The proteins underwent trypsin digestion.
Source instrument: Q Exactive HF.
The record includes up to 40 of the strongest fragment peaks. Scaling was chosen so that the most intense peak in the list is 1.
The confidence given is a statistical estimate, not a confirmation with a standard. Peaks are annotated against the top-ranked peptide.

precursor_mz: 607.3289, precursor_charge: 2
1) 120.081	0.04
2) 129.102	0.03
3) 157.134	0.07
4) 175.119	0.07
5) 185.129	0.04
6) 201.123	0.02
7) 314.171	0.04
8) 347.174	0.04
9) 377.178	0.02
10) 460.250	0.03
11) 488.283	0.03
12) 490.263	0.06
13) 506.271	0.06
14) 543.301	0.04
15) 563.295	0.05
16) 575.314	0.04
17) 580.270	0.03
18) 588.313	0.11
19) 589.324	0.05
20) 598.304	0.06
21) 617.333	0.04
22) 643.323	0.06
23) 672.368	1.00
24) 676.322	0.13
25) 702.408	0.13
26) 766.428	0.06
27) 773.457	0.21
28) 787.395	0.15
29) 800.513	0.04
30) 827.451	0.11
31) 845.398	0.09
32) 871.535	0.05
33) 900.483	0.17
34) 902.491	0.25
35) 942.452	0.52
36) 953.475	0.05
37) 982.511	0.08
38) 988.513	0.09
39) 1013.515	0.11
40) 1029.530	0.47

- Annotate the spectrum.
  a2 157.134, y1 175.119, b2 185.129, internal SL 201.123, b3 314.171, y4 488.283, y10-NH3^2 563.295, y5 575.314, y6 672.368, y7 787.395, y8 900.483, y9 1029.530

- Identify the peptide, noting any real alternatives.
  AIELDPSLEAR
Confidence: 0.99

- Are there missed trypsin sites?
  It has none.

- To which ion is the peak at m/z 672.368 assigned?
  The identity of the m/z 672.368 peak is y6: the last 6 residues (PSLEAR), charge 1+.

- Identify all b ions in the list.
  b2 and b3.

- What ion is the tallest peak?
  m/z 672.368 is due to y6, that is, the last 6 residues (PSLEAR), charge 1+.